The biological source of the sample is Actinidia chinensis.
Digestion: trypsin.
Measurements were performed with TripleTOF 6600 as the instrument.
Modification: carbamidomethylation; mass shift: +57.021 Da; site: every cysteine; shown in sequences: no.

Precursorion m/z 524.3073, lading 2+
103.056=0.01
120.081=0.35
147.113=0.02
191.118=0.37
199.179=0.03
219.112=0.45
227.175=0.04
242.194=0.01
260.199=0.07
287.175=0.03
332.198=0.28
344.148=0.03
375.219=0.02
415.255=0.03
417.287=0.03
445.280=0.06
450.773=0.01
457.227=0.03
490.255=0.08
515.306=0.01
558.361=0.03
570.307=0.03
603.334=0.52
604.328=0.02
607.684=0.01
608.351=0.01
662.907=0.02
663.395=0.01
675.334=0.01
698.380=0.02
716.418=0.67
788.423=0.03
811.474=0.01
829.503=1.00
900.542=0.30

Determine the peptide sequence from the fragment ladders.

In neutral form, the 2+ precursor at m/z 524.3073 has a mass of 1046.600 Da.

y ladder, read from the C-terminal end, beginning with water plus a proton (19.018):
y1 147.113: +128.095 = K
y2 260.199: +113.086 = L/I
y3 375.219: +115.020 = D
y4 490.255: +115.036 = D
y5 603.334: +113.079 = L/I
y6 716.418: +113.084 = L/I
y7 829.503: +113.085 = L/I
y8 900.542: +71.039 = A
Spacing between the final y ion and MH+: 147.07 = F

Reading from the N-terminal end, the b series starts at a proton (1.007):
b2 219.112: +218.105 = tentatively A + F, order unknown
b3 332.198: +113.086 = L/I
b4 445.280: +113.082 = L/I
b5 558.361: +113.081 = L/I
b7 788.423: +230.062 = a gap consistent with D + D
Step from the final b ion to the whole peptide (MH+ - H2O): 241.17 = tentatively K + L/I, order unknown

matched_peptide = FALLIDDLK; calculated_mass = 1046.601 Da. These steps cannot tell L from I.

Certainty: 99%
Fragment annotation: 147.11 [y1], 260.20 [y2], 375.22 [y3], 490.26 [y4], 603.33 [y5], 716.42 [y6], 829.50 [y7], 415.26 [y7++], 900.54 [y8], 450.77 [y8++], 219.11 [b2], 332.20 [b3], 445.28 [b4], 558.36 [b5], 788.42 [b7], 191.12 [a2], 417.29 [a4], 515.31 [precursor-H2O++], 199.18 [internal-LL-CO], 227.18 [internal-LL], 344.15 [internal-IDD], 457.23 [internal-LIDD], 120.08 [Imm-F]